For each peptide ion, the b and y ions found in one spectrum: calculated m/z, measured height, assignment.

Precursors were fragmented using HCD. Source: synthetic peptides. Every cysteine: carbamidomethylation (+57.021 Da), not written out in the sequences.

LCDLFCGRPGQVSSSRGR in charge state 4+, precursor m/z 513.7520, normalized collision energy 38
130.085  12 [y3(3+)]
175.119  30 [y1]
232.140  4 [y2]
274.122  12 [b2]
344.184  3 [y10(3+)]
374.707  4 [y7(2+)]
389.149  30 [b3]
415.225  7 [y12(3+)]
438.736  3 [y8(2+)]
467.247  4 [y9(2+)]
468.569  16 [y13(3+)]
515.773  34 [y10(2+)]
517.592  69 [y14(3+)]
555.286  82 [y15(3+)]
562.306  3 [y5]
593.629  100 [y16(3+)]
622.334  16 [y12(2+)]
646.972  64 [y17(3+)]
649.338  9 [y6]
702.350  40 [y13(2+)]
775.884  37 [y14(2+)]
832.426  9 [y15(2+)]
889.939  7 [y16(2+)]
1030.539  5 [y10]

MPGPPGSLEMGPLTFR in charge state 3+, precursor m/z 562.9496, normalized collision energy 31
175.119  25 [y1]
317.190  19 [y5(2+)]
322.187  3 [y2]
383.175  5 [b4]
423.235  15 [y3]
536.319  15 [y4]
537.249  6 [b6]
624.281  29 [b7]
633.372  69 [y5]
690.393  79 [y6]
701.363  5 [y13(2+)]
737.365  42 [b8]
821.434  34 [y7]
866.408  100 [b9]
950.476  6 [y8]
997.448  6 [b10]
1054.470  13 [b11]

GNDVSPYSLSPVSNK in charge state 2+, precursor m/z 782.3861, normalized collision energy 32
147.113  20 [y1]
172.072  19 [b2]
287.099  100 [b3]
348.188  20 [y3]
386.167  11 [b4]
473.199  8 [b5]
544.309  62 [y5]
546.290  19 [y10(2+)]
631.341  33 [y6]
744.425  18 [y7]
831.457  36 [y8]
994.520  9 [y9]
1091.573  79 [y10]
1178.605  47 [y11]

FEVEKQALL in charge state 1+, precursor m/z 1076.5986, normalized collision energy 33
277.118  100 [b2]
376.187  46 [b3]
505.229  30 [b4]
572.377  17 [y5]
633.324  12 [b5]
761.383  48 [b6]
832.420  44 [b7]
945.504  18 [b8]

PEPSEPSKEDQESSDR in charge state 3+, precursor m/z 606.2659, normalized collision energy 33
175.119  7 [y1]
227.103  38 [b2]
290.146  1 [y2]
297.130  2 [y5(2+)]
324.155  1 [b3]
361.159  1 [y6(2+)]
377.178  1 [y3]
411.187  1 [b4]
464.210  7 [y4]
491.230  1 [b9(2+)]
540.230  3 [b5]
547.241  4 [y9(2+)]
548.743  1 [b10(2+)]
590.757  3 [y10(2+)]
593.253  5 [y5]
639.284  41 [y11(2+)]
703.805  7 [y12(2+)]
721.311  8 [y6]
724.315  1 [b7]
747.321  18 [y13(2+)]
795.848  100 [y14(2+)]
836.338  7 [y7]
860.369  4 [y15(2+)]
965.381  8 [y8]
1093.476  2 [y9]
1180.508  2 [y10]
1277.560  10 [y11]
1493.635  1 [y13]

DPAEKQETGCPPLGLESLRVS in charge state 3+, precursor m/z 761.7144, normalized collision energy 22
106.050  2 [y1]
205.118  1 [y2]
284.124  1 [b3]
361.219  3 [y3]
413.167  1 [b4]
450.209  1 [b8(2+)]
535.814  1 [y10(2+)]
558.735  14 [b10(2+)]
561.336  5 [y5]
584.340  100 [y11(2+)]
607.261  7 [b11(2+)]
655.788  4 [b12(2+)]
664.356  3 [y12(2+)]
690.378  9 [y6]
692.866  2 [y13(2+)]
712.330  12 [b13(2+)]
740.840  5 [b14(2+)]
743.390  10 [y14(2+)]
797.383  3 [b15(2+)]
798.363  2 [b7]
803.462  4 [y7]
860.484  17 [y8]
899.411  1 [b8]
956.432  3 [b9]
973.568  2 [y9]
1040.012  3 [b19(2+)]
1070.620  6 [y10]
1116.463  26 [b10]
1167.673  10 [y11]

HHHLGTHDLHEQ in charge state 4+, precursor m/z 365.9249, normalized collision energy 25
138.066  6 [b2(2+)]
147.076  30 [y1]
206.596  13 [b3(2+)]
207.093  2 [y3(2+)]
263.138  10 [b4(2+)]
274.137  13 [b7(3+)]
275.125  74 [b2]
291.648  5 [b5(2+)]
312.479  10 [b8(3+)]
312.811  9 [y8(3+)]
342.172  5 [b6(2+)]
350.174  9 [b9(3+)]
350.505  2 [y9(3+)]
389.678  11 [y6(2+)]
395.860  35 [b10(3+)]
396.191  33 [y10(3+)]
410.702  8 [b7(2+)]
412.184  29 [b3]
413.178  17 [y3]
438.874  19 [b11(3+)]
440.201  2 [y7(2+)]
441.878  6 [y11(3+)]
468.215  100 [b8(2+)]
468.712  72 [y8(2+)]
524.757  45 [b9(2+)]
525.254  40 [y9(2+)]
525.268  40 [b4]
526.262  10 [y4]
582.290  2 [b5]
593.287  13 [b10(2+)]
593.784  13 [y10(2+)]
641.289  16 [y5]
662.313  4 [y11(2+)]
683.337  5 [b6]
936.417  2 [y8]
1048.507  8 [b9]
1049.501  4 [y9]

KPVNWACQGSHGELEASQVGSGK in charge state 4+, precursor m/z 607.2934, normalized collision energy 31
147.113  9 [y1]
204.134  15 [y2]
224.132  3 [y5(2+)]
226.155  4 [b2]
288.161  5 [y6(2+)]
291.166  13 [y3]
313.176  3 [b5(2+)]
325.223  7 [b3]
331.677  8 [y7(2+)]
348.188  100 [y4]
348.695  4 [b6(2+)]
367.196  6 [y8(2+)]
428.710  3 [b7(2+)]
439.266  5 [b4]
447.256  84 [y5]
484.554  2 [b13(3+)]
522.249  3 [b14(3+)]
565.263  4 [b15(3+)]
575.315  27 [y6]
588.942  2 [b16(3+)]
617.953  9 [b17(3+)]
625.346  17 [b5]
633.296  5 [b11(2+)]
649.820  2 [y13(2+)]
661.807  6 [b12(2+)]
662.347  45 [y7]
696.383  15 [b6]
721.847  8 [y15(2+)]
726.328  59 [b13(2+)]
733.384  27 [y8]
782.870  55 [b14(2+)]
785.876  3 [y16(2+)]
847.391  94 [b15(2+)]
856.413  5 [b7]
862.427  6 [y9]
865.892  14 [y17(2+)]
882.910  44 [b16(2+)]
926.426  10 [b17(2+)]
990.455  9 [b18(2+)]
1265.584  2 [b11]

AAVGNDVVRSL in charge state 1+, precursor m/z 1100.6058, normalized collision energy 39
143.081  12 [b2]
219.134  8 [y2]
242.150  23 [b3]
299.171  12 [b4]
375.235  16 [y3]
413.214  9 [b5]
474.303  17 [y4]
528.241  42 [b6]
573.372  100 [y5]
627.310  12 [b7]
688.399  10 [y6]
859.463  5 [y8]
882.479  18 [b9]
969.511  11 [b10]

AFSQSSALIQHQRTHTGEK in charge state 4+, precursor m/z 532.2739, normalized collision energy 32
147.113  14 [y1]
219.113  25 [b2]
276.155  3 [y2]
306.145  3 [b3]
333.177  6 [y3]
365.188  3 [y9(3+)]
434.225  10 [y4]
478.749  5 [y8(2+)]
535.953  5 [y14(3+)]
547.279  17 [y9(2+)]
564.957  8 [b15(3+)]
564.964  8 [y15(3+)]
571.283  4 [y5]
611.308  22 [y10(2+)]
636.661  3 [y17(3+)]
667.850  33 [y11(2+)]
672.331  6 [y6]
679.305  4 [b7]
724.392  32 [y12(2+)]
759.910  27 [y13(2+)]
803.426  34 [y14(2+)]
846.932  100 [b15(2+)]
846.942  100 [y15(2+)]
910.972  4 [y16(2+)]
1093.550  3 [y9]
1221.608  4 [y10]

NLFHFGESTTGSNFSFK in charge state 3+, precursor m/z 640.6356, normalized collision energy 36
147.113  31 [y1]
228.134  25 [b2]
294.181  40 [y2]
381.213  43 [y3]
512.262  33 [b4]
528.282  26 [y4]
642.325  23 [y5]
716.352  7 [b6]
729.357  31 [y6]
786.378  100 [y7]
845.394  35 [b7]
887.426  58 [y8]
988.473  8 [y9]

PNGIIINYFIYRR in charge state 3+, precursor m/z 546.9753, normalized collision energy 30
175.119  13 [y1]
212.103  14 [b2]
269.124  11 [b3]
382.208  4 [b4]
516.275  10 [y7(2+)]
572.817  32 [y8(2+)]
629.359  68 [y9(2+)]
685.901  20 [y10(2+)]
714.411  74 [y11(2+)]
771.433  100 [y12(2+)]